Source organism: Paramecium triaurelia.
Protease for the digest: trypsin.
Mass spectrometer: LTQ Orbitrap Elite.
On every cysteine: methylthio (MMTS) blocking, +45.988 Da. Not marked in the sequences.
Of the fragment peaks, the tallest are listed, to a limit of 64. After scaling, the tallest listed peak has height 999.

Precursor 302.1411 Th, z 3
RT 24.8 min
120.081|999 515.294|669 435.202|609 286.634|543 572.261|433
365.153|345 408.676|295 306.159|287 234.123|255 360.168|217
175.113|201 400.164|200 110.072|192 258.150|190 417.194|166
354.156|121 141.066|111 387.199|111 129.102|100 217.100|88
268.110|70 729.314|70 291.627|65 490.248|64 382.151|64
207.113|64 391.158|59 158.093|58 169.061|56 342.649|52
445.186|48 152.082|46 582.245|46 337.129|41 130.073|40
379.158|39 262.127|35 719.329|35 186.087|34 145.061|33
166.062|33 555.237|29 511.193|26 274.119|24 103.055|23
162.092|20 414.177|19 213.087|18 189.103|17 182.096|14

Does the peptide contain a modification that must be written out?
None.

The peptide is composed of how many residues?
Number of residues: 7.

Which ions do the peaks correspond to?
110.072 (imm H), 120.081 (imm F), 158.093 (a(2)), 169.061 (b(2)-NH3), 186.087 (b(2)), 286.634 (y(4)++), 306.159 (y(2)), 360.168 (y(5)++), 408.676 (y(6)-NH3++), 414.177 (internal FHE), 417.194 (y(6)++), 435.202 (y(3)), 555.237 (y(4)-NH3), 572.261 (y(4)), 719.329 (y(5))

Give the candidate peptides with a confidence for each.
1. ANFHEMR	confident

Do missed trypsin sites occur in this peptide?
Count: 0.